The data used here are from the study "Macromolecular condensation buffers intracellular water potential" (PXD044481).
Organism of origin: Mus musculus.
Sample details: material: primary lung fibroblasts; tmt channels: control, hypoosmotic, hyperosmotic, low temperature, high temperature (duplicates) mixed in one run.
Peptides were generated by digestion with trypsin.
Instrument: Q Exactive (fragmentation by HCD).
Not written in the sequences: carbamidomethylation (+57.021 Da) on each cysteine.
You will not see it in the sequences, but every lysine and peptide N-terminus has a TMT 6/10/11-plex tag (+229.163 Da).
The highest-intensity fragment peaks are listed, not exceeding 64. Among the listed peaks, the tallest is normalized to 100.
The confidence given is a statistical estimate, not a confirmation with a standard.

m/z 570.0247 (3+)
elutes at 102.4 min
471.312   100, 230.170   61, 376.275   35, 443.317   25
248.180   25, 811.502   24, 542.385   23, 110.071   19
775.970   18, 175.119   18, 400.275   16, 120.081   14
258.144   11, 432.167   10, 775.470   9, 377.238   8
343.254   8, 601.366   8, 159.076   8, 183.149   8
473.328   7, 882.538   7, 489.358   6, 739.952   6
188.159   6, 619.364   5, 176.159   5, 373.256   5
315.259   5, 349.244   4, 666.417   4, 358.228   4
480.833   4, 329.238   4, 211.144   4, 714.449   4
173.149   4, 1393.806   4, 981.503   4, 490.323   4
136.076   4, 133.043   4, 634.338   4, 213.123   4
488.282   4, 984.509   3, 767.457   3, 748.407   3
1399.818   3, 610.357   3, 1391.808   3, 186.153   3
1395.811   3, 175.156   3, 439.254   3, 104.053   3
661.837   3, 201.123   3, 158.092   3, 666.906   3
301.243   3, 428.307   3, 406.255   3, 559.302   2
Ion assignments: 376.275 -> y1 +K | 489.358 -> y2 +I | 480.833 -> y4^2 +NK | 666.417 -> y7^2 +LEE | 377.238 -> b1 +F | 490.323 -> b2 +L | 619.364 -> b3 +E | 748.407 -> b4 +E | 610.357 -> b6^2 +NK | 349.244 -> a1 | 120.081 -> immonium F | 230.170 -> tag ion
Peptide call: FLEENKIK
How sure: very strong
Not ruled out: nothing close
PTMs: only the fixed ones; Elemental formula: C71[13C]12H137N14[15N]3O20; Monoisotopic mass: 1707.0539 Da; Mass error: -1.0 ppm; Explained intensity: 25%; From protein: Arfaptin-2 (Arfip2, Q8K221); Residues: 285-292